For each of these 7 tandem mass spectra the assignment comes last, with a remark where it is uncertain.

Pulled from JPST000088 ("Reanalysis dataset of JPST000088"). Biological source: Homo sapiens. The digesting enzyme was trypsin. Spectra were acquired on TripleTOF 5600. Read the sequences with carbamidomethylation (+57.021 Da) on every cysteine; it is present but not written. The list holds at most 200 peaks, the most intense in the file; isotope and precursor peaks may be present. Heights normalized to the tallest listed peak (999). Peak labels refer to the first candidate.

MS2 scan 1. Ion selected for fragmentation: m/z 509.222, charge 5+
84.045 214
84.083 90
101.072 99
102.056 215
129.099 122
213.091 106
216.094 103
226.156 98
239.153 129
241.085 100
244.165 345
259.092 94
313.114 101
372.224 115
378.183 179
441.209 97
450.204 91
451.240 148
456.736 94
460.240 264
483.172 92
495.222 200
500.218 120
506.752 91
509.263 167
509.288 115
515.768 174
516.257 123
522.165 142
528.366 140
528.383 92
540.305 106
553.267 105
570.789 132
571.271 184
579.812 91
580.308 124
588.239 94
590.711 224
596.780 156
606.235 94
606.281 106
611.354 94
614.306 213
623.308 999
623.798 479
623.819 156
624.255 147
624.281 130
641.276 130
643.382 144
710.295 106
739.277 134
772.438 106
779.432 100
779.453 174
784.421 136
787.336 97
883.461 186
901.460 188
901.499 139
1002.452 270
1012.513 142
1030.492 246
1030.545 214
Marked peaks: none
First choice: no confident match
Observed mass: 2541.074 Da

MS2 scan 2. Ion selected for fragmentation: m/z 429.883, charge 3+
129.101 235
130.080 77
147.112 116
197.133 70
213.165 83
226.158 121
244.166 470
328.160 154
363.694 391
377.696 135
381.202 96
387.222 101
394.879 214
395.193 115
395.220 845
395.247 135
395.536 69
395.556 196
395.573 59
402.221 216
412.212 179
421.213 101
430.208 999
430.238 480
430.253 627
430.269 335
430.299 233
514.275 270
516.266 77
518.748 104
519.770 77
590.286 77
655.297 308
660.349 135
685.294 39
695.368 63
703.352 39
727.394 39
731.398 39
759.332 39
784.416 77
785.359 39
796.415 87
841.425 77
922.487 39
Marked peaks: none
First choice: not identified
Observed mass: 1286.627 Da

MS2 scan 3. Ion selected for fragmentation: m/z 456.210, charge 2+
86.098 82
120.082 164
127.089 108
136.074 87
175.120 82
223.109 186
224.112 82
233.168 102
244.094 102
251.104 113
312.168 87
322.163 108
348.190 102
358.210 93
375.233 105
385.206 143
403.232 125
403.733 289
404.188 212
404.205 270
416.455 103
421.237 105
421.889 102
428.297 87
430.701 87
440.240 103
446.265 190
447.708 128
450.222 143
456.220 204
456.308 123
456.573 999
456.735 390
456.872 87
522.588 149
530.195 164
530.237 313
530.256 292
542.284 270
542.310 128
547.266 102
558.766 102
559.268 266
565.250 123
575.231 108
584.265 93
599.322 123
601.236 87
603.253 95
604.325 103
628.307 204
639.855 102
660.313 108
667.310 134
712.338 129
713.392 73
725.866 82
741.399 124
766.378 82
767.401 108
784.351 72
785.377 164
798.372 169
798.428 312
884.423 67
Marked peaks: none
First choice: unassigned
Observed mass: 910.405 Da

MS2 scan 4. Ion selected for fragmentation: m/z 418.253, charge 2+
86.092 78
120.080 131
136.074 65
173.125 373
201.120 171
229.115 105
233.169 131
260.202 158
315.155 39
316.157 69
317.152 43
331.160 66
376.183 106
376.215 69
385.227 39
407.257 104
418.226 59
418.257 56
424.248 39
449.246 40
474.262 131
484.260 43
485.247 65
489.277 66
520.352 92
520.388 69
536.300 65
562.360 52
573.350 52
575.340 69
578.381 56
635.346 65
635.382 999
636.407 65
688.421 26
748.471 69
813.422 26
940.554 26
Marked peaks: 260.202 y2, 520.352 y4, 635.382 y5, 748.471 y6, 201.120 b2, 316.157 b3, 173.125 a2, 418.257 prec++, 489.277 int(LDIF), 120.080 F immonium
First choice: SLDIFIK [55%]
Observed mass: 834.491 Da

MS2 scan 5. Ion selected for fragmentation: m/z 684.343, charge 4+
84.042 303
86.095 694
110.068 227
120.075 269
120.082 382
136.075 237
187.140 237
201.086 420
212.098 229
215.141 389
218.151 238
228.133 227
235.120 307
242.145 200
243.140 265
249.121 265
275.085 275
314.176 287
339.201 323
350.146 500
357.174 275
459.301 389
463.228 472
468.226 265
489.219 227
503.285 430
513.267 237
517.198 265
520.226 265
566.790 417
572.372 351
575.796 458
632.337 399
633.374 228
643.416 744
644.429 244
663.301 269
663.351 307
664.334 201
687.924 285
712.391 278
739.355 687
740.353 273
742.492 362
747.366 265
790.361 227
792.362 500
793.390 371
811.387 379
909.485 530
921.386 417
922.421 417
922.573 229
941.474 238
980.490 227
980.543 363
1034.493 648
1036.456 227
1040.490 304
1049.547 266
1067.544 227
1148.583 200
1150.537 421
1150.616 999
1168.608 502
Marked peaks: none
First choice: unidentified
Observed mass: 2733.343 Da

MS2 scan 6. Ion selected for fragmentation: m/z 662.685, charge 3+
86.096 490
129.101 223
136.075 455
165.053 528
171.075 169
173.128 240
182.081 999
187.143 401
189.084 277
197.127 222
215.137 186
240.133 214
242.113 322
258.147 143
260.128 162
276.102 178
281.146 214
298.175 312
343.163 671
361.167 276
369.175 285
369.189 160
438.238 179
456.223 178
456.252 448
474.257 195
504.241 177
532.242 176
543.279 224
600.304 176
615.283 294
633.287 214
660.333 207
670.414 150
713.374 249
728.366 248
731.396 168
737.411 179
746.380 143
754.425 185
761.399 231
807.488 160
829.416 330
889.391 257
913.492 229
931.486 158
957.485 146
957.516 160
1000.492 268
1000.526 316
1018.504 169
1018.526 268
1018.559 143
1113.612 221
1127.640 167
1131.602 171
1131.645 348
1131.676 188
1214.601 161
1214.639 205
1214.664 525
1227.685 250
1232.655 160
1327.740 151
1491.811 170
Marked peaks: none
First choice: no peptide assigned
Observed mass: 1985.033 Da

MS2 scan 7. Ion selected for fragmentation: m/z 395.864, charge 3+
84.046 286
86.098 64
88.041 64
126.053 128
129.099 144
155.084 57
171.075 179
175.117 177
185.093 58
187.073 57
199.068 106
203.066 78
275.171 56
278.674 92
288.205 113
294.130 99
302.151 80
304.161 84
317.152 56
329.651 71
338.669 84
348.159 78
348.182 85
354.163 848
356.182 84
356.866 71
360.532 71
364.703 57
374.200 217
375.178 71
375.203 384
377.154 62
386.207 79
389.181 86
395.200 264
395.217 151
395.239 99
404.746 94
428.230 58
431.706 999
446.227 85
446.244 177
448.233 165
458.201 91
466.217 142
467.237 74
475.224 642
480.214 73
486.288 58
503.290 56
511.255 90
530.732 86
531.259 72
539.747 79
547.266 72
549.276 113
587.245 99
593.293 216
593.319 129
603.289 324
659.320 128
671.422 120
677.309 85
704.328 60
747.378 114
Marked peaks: none
First choice: no reliable match
Observed mass: 1184.570 Da